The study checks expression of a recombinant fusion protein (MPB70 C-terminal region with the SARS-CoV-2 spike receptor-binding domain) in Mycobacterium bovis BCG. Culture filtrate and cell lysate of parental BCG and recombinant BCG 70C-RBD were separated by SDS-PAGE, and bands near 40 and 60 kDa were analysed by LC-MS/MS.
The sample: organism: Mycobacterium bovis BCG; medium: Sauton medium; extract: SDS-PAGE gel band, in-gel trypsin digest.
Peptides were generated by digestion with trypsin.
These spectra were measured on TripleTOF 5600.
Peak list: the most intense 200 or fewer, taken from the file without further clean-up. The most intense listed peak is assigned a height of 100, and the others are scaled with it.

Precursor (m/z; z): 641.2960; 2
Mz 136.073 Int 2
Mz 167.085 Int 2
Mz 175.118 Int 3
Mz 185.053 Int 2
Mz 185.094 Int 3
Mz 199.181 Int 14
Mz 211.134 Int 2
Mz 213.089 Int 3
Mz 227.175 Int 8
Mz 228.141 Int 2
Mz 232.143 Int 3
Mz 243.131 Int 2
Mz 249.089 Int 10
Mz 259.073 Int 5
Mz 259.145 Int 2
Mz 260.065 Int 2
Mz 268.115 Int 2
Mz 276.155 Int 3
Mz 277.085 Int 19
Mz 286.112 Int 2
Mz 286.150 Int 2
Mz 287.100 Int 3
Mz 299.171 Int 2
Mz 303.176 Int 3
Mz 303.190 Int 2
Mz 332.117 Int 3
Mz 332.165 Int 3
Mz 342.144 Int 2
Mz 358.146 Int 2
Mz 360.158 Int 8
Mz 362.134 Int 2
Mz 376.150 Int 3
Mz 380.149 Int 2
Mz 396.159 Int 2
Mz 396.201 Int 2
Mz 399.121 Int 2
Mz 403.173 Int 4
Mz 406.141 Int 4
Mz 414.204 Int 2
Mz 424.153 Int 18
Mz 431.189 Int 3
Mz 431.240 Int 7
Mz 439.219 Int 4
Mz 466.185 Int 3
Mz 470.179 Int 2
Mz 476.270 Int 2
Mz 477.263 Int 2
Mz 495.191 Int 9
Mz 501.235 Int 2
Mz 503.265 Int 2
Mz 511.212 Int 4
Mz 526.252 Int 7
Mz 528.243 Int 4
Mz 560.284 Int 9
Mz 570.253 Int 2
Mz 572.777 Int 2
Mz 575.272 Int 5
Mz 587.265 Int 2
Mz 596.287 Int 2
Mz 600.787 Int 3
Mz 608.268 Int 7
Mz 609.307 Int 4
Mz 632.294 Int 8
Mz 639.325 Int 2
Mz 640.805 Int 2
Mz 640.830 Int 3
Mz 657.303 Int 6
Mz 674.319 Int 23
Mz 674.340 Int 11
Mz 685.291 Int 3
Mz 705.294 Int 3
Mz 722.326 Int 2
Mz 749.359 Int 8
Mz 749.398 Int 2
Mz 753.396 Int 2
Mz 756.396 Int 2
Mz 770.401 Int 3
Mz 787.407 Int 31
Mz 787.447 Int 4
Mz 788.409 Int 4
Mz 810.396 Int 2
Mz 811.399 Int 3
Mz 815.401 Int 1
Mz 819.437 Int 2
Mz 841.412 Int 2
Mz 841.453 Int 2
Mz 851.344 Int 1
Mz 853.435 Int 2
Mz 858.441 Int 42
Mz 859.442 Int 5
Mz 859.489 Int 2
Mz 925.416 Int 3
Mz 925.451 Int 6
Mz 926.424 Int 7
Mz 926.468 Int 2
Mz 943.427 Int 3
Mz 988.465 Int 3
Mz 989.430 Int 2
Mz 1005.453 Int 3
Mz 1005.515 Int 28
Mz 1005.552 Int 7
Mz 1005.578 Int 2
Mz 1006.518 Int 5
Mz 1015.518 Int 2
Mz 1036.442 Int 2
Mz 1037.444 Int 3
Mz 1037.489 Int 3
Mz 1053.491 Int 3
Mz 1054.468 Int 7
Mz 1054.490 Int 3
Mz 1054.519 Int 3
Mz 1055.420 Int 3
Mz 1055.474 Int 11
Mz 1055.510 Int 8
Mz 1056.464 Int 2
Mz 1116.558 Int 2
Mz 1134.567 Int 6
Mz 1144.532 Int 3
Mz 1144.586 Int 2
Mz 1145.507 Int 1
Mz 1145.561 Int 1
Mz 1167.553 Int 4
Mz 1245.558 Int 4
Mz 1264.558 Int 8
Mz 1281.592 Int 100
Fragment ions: y1 (175.12) | y2 (303.18) | y3 (431.24) | y4 (560.28) | y5 (674.32) | y6 (787.41) | y7 (858.44) | y8 (1005.52) | y8(2+) (503.27) | y9 (1134.57) | b2 (277.09) | b3 (424.15) | b4 (495.19) | b5 (608.27) | b6 (722.33) | b7 (851.34) | y2-NH3 (286.15) | y3-NH3 (414.20) | y5-NH3 (657.30) | y6-NH3 (770.40) | y7-NH3 (841.41) | y8-NH3 (988.47) | y9-H2O (1116.56) | b2-CH4SO (213.09) | b2-H2O (259.07) | b3-CH4SO (360.16) | b3-H2O (406.14) | b4-CH4SO (431.19) | b6-NH3 (705.29) | a2 (249.09) | a3 (396.16) | precursor-CH4SO(2+) (609.31) | precursor-H2O(2+) (632.29) | precursor (1281.59) | int. ALN (299.17) | y6 M+1 (788.41) | y7 M+1 (859.44) | y8 M+1 (1006.52)
Putative peptide: M(+15.99)EFALNEQQR
Assignment confidence: 99%
Mods: oxidation on M1 | Theoretical neutral mass: 1280.5819 Da | Explained intensity: 58% | Backbone bonds with an ion: 9 of 9 | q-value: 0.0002 | Order not fixed by the main ion series: none